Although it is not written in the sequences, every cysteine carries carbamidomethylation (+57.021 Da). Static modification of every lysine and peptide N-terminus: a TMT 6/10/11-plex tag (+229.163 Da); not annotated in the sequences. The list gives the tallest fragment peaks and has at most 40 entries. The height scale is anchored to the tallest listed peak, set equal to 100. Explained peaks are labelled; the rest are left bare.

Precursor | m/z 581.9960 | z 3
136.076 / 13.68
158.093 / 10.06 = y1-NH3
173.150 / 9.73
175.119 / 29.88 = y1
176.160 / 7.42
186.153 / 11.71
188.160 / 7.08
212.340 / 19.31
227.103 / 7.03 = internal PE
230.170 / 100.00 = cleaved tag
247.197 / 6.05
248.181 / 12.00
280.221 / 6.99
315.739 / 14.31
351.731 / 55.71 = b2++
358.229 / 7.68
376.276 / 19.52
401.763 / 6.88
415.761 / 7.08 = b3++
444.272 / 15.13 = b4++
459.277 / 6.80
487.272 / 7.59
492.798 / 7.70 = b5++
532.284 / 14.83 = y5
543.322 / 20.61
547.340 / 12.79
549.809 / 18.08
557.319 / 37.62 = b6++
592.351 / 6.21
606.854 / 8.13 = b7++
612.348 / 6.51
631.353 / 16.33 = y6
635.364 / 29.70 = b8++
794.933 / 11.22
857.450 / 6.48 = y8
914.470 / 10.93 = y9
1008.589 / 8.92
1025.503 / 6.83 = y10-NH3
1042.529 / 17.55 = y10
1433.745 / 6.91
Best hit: KDQGPEVGVSNR
Estimated confidence: 0.99
Formula: C68[13C]8H128N20[15N]2O24
Precursor error: -1.1 ppm
Intensity explained: 61%
Bonds covered: 8 of 11
Protein: Sulfate anion transporter 1 (Slc26a1, P58735)
Neutral mass: 1742.966 Da

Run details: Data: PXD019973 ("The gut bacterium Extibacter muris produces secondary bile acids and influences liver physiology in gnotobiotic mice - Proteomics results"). This one is from Mus musculus. Recorded for this sample: material: liver. Digestion: trypsin. The instrument was Q Exactive HF.